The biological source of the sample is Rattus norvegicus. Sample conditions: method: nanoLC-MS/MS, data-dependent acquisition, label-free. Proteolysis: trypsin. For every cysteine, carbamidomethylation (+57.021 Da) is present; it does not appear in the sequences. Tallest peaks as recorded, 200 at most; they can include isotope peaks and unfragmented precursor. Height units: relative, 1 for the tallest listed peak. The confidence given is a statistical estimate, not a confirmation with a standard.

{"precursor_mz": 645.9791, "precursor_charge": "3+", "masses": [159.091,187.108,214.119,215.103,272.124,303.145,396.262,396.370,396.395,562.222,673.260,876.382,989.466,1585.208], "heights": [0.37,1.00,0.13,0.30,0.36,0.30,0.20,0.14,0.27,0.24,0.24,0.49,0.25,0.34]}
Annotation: Imm-W = 159.091 | a2 = 187.108 | VN internal = 214.119 | b2 = 215.103 | b3 = 272.124 | y2 = 303.145 | y5 = 562.222 | y6-NH3 = 673.260 | y8 = 876.382 | y9 = 989.466
Candidate sequences:
1. DVGLVNYWISVQGSDHF: very likely
Mods: none | Elemental formula: C89H126N22O27 | Theoretical neutral mass: 1934.9163 Da | Error: -0.4 ppm | Matched intensity: 80% | Cleavages seen: 6 of 16 | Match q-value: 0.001 | Organism: Rattus norvegicus | Observed mass: 1934.915 Da | Order not shown by the fragments: D1-V2, L4-W8, S10-Q12, G13-D15, H16-F17